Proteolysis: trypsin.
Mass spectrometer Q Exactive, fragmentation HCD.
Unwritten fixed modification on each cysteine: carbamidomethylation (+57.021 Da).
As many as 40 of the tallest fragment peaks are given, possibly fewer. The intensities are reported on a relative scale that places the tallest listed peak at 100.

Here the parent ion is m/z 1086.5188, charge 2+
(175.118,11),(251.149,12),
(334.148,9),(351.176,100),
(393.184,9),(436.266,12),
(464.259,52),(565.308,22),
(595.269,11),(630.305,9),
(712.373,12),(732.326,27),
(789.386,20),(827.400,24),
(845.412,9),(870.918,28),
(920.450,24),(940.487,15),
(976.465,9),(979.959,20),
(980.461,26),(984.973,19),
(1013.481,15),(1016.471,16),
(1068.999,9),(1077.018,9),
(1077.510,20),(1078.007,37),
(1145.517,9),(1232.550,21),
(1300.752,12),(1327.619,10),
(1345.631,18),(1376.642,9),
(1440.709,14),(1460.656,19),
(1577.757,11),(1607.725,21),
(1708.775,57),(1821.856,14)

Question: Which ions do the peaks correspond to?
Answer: 595.269 (y5); 732.326 (y6 +H); 845.412 (y7 +L); 1016.471 (y9 +GN); 1145.517 (y10 +E); 1232.550 (y11 +S); 1345.631 (y12 +L); 1460.656 (y13 +D); 1607.725 (y14 +F); 1708.775 (y15 +T); 1821.856 (y16 +I); 979.959 (y17++ +H); 351.176 (b3 +VNH); 464.259 (b4 +I); 565.308 (b5 +T); 712.373 (b6 +F); 827.400 (b7 +D); 940.487 (b8 +L); 1327.619 (b12); 1440.709 (b13 +L); 1577.757 (b14 +H); 789.386 (b14++); 870.918 (b15++ +Y); 920.450 (b16++ +V); 984.973 (b17++ +E); 1013.481 (b18++ +G); 334.148 (b3-NH3); 976.465 (b17-NH3++); 436.266 (a4); 1077.510 (p-H2O++); 1078.007 (p-NH3++); 251.149 (int(HI)); 980.461 (y17++ isotope)

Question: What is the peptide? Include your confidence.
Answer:
1. VNHITFDLSEGNLHYVEGQ | near certain, 99%

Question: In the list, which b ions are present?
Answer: b3, b4, b5, b6, b7, b8, b12, b13, b14, b15, b16, b17 and b18.

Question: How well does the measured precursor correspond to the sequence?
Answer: Taking 1086.5214 as the calculated m/z, the error equals -2.4 ppm.